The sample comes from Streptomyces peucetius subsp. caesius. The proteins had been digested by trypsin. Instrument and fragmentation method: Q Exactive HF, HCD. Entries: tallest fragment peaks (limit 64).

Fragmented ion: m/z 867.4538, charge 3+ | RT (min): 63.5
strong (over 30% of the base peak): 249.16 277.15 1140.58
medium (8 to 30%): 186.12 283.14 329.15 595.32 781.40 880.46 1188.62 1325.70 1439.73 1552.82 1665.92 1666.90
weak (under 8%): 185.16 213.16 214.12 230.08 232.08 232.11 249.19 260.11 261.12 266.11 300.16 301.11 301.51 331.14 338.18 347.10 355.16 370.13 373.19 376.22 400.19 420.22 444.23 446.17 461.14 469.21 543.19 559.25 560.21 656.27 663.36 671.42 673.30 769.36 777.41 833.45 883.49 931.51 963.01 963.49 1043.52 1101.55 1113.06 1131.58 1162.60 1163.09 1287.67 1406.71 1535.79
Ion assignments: 338.18: y2+ +YR; 595.32: y5+ +GSI; 781.40: y6+ +W; 880.46: y7+ +V; 1043.52: y8+ +Y; 1140.58: y9+ +P; 1325.70: y10+ +K[+57.0215]; 663.36: y10++; 1439.73: y11+ +N; 1552.82: y12+ +L; 1665.92: y13+ +L; 833.45: y13++; 963.01: y15++ +C[+57.0215]V; 1113.06: y18++ +NDA; 1162.60: y19++ +V; 277.15: b2+ +YL; 376.22: b3+ +V; 1535.79: y12-NH3+; 249.16: a2+; 185.16: internal-LV-CO; 186.12: internal-VN-CO; 213.16: internal-LV; 214.12: internal-VN; 230.08: internal-ND; 232.08: internal-AC[+57.0215]; 232.11: internal-C[+57.0215]V-CO; 260.11: internal-C[+57.0215]V; 261.12: internal-PY; 301.11: internal-NDA; 329.15: internal-VND; 331.14: internal-AC[+57.0215]V; 347.10: internal-DAC[+57.0215]; 373.19: internal-C[+57.0215]VL; 400.19: internal-VNDA; 444.23: internal-AC[+57.0215]VL; 446.17: internal-DAC[+57.0215]V; 461.14: internal-NDAC[+57.0215]
Candidate sequences:
1) YLVNDAC[+57.0215]VLLNK[+57.0215]PYVWGSIYR (fairly confident)
Modified residues: carbamidomethylation on C7 and carbamidomethylation on K12
Chemical formula: C121H182N30O32S
Precursor mass error: +5.3 ppm
Intensity explained: 79%
Bond coverage: 13 of 20
Order not fixed by the main ion series: Y1-L2, N4-A6, C7-V8, G17-I19, Y20-R21